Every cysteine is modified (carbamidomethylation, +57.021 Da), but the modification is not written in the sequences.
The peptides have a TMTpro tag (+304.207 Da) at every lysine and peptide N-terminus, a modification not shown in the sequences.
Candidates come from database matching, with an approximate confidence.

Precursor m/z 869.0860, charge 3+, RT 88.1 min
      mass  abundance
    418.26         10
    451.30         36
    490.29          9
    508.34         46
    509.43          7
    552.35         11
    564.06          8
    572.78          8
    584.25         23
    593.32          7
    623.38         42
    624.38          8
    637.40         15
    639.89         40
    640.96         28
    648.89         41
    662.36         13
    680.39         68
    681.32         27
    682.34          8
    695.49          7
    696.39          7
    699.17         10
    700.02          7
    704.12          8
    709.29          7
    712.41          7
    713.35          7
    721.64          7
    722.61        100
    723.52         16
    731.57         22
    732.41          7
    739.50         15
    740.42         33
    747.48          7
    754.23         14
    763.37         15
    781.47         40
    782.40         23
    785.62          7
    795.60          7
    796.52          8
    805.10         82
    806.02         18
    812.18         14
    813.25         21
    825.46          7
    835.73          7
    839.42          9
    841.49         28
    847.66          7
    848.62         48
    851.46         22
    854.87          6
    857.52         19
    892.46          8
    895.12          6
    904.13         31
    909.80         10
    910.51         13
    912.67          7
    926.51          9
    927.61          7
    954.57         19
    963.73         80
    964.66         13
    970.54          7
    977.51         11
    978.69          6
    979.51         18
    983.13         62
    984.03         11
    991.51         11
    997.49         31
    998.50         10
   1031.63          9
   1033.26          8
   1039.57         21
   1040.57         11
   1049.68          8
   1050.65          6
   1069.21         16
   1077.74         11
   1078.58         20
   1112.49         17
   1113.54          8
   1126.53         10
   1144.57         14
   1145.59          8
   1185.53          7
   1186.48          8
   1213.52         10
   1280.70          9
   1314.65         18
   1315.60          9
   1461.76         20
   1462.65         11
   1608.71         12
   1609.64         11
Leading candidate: IN[Deamidated]DDDSFTTFFSETGN[Deamidated]GK
Match confidence: strong
Modifications: deamidation on N2 and deamidation on N16
Molecular formula: C102[13C]14H171N21[15N]4O42
Precursor error: -0.1 ppm
Explained intensity: 63%
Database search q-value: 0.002
Source protein: Tubulin alpha-8 chain (TUBA8, Q9NY65)
Location: 43-60
Taxon: Homo sapiens
Residues whose order the peaks leave open: N2-D4, D5-F7
Annotation: 722.61 -> b10-18^2+, 805.10 -> b11^2+, 963.73 -> b14^2+, 680.39 -> y4, 983.13 -> b15-18^2+, 848.62 -> b12^2+, 508.34 -> y2, 623.38 -> y3, 648.89 -> b9-18^2+, 781.47 -> y5, 451.30 -> y1, 997.49 -> y7, 904.13 -> b13-18^2+, 681.32 -> y4 iso1, 782.40 -> y5 iso1, 731.57 -> b10^2+, 1461.76 -> b10, 954.57 -> b14-18^2+, 979.51 -> y15^2+ or y7-18, 1314.65 -> b9, 1112.49 -> b7, 1069.21 -> b17-18^2+, 763.37 -> b4, 1144.57 -> y8, 662.36 -> y4-18, 910.51 -> y6, 1608.71 -> b11, 1609.64 -> b11 iso1, 1462.65 -> b10 iso1, 1213.52 -> b8, 418.26 -> b1, 1126.53 -> y8-18, 998.50 -> y7 iso1, 839.42 -> b12-18^2+, 490.29 -> y2-18, 1315.60 -> b9 iso1, 624.38 -> y3 iso1, 1049.68 -> b16^2+, 1145.59 -> y8 iso1, 892.46 -> y6-18, 572.78 -> y8^2+, 1113.54 -> b7 iso1, 509.43 -> y2 iso1, 747.48 -> y11^2+, 1185.53 -> a8, 970.54 -> y15-18^2+

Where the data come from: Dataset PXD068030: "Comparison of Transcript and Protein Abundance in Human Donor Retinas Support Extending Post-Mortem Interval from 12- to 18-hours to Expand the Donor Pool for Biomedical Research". The biological material was derived from Homo sapiens. The sample: material: retina (macular punch inferior to fovea); mixed in multiplex: post-mortem interval 12 h and 18 h, 7 donors; fraction: high pH fraction 22% acetonitrile. Digestion was done with trypsin. Acquired on Orbitrap Eclipse with CID. The fragment scans are low resolution (about ±0.5 m/z).